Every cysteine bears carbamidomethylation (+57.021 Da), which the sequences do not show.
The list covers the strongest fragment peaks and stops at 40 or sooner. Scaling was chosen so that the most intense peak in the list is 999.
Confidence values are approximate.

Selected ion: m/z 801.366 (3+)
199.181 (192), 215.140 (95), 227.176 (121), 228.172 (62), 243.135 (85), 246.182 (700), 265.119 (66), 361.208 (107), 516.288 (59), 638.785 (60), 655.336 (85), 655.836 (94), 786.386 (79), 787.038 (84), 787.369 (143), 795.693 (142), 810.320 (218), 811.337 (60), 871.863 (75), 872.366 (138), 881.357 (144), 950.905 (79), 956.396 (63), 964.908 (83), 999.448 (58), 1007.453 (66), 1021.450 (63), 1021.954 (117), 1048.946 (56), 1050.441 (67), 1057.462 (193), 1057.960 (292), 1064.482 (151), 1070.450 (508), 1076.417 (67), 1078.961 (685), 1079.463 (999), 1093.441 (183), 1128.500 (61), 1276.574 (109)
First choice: [+43.0058]-RYTCGEAPDYDRSQWLDVK - 0.45
Measured neutral mass: 2401.076 Da
Marked peaks: [(246.182, "y2 +VK"), (361.208, "y3 +D"), (516.288, "y8++"), (655.336, "y10++ +YD"), (810.320, "b6"), (881.357, "b7 +A"), (1093.441, "b9 +PD"), (871.863, "b14++"), (964.908, "b15++ +W"), (1021.450, "b16++ +L"), (1078.961, "b17++ +D"), (1128.500, "b18++ +V"), (228.172, "y2-H2O"), (1076.417, "b9-NH3"), (956.396, "b15-NH3++"), (1070.450, "b17-NH3++"), (795.693, "parent-NH3+++"), (265.119, "int. YT"), (655.836, "y10++ 13C"), (872.366, "b14++ 13C"), (1021.954, "b16++ 13C"), (1079.463, "b17++ 13C")]

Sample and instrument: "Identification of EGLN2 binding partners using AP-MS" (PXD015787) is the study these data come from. The analysed material came from Homo sapiens. Recorded for this sample: material: cell lysate GST pull-down; extract: GST affinity purification, tryptic peptides. The digesting enzyme was trypsin. The measurements used Q Exactive as the mass spectrometer and HCD for fragmentation.